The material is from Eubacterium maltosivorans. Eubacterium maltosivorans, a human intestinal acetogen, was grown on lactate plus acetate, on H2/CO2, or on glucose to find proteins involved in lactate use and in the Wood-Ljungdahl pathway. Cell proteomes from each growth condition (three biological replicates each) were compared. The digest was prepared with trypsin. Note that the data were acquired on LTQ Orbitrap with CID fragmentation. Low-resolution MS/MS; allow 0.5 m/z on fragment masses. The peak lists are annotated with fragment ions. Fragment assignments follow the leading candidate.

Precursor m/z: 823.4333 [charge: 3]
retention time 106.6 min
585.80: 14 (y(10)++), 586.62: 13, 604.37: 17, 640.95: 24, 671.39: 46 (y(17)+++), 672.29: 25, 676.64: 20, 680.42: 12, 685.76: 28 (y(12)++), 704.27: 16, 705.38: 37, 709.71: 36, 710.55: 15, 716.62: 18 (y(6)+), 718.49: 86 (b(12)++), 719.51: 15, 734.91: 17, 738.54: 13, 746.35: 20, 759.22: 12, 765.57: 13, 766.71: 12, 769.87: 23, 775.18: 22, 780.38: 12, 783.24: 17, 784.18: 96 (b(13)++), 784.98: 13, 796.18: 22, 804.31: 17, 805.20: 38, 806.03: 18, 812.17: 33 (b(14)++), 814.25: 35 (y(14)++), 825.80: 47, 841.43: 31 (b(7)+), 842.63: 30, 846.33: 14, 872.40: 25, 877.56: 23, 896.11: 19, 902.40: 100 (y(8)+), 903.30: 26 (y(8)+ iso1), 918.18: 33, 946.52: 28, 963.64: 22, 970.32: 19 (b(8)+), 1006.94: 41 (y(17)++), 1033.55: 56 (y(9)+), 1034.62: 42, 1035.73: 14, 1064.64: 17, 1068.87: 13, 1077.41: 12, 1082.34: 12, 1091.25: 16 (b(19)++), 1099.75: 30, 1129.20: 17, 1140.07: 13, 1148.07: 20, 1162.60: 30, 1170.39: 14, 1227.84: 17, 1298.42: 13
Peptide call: VLEDIRDEEKAHMGELTTLLR (very high)
Molecular formula: C105H178N30O36S | Intensity explained: 39% | Backbone bonds with an ion: 10 of 20 | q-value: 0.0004 | Source protein: Ubiquinone biosynthesis protein COQ7 (CPZ25_011890, A0A4V1GM44) | Position in protein: 54-74 | Taxon: Eubacterium maltosivorans | Measured neutral mass: 2467.278 Da